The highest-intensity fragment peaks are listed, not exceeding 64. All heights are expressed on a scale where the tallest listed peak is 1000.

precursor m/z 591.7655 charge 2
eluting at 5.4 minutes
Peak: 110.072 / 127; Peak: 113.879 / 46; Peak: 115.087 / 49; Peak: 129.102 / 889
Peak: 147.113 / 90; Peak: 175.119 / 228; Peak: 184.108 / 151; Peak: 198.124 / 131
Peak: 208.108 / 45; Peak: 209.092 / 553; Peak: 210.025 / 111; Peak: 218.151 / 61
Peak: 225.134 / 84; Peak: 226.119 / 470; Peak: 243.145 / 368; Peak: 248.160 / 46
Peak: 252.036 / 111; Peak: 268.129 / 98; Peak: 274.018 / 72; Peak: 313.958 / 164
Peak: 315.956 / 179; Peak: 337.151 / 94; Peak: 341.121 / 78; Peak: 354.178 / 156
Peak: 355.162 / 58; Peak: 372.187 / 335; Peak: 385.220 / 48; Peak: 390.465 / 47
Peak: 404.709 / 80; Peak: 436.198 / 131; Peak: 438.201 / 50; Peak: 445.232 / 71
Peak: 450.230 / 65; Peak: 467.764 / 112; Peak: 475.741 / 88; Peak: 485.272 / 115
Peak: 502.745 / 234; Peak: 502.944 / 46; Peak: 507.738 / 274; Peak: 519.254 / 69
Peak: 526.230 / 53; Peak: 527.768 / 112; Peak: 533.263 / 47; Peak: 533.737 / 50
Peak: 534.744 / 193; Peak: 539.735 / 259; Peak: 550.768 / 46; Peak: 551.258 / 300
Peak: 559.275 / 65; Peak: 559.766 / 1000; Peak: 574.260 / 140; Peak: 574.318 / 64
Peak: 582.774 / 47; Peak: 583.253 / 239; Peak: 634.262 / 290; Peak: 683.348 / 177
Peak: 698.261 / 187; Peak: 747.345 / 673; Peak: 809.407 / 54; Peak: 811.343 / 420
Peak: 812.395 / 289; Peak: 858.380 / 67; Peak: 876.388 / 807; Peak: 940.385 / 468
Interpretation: NKELM(+15.99)DNM(+15.99)R (0.99)
PTMs: oxidation on M5 and oxidation on M8
Theoretical neutral mass: 1181.5169 Da
Precursor error: -0.4 ppm
Share of listed intensity explained: 54%
Cleavages seen: 6 of 8
Precursor neutral mass: 1181.516 Da
Order taken from the database: M5-D6, N7-M8
Interpreted peaks: y(1) (175.119), y(3) (436.198), y(5) (698.261), y(6) (811.343), y(7) (940.385), y(8)++ (534.744), b(2) (243.145), b(3) (372.187), b(4) (485.272), y(5)-CH4SO (634.262), y(5)-NH3++ (341.121), y(6)-CH4SO (747.345), y(7)-CH4SO (876.388), y(8)-CH4SO++ (502.745), y(8)-NH3++ (526.230), b(2)-H2O (225.134), b(2)-NH3 (226.119), b(3)-H2O (354.178), b(3)-NH3 (355.162), parent-CH4SO++ (559.766), parent-NH3++ (583.253)

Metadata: The protease used was trypsin. Note that the data were acquired on Orbitrap Exploris 480 with HCD fragmentation.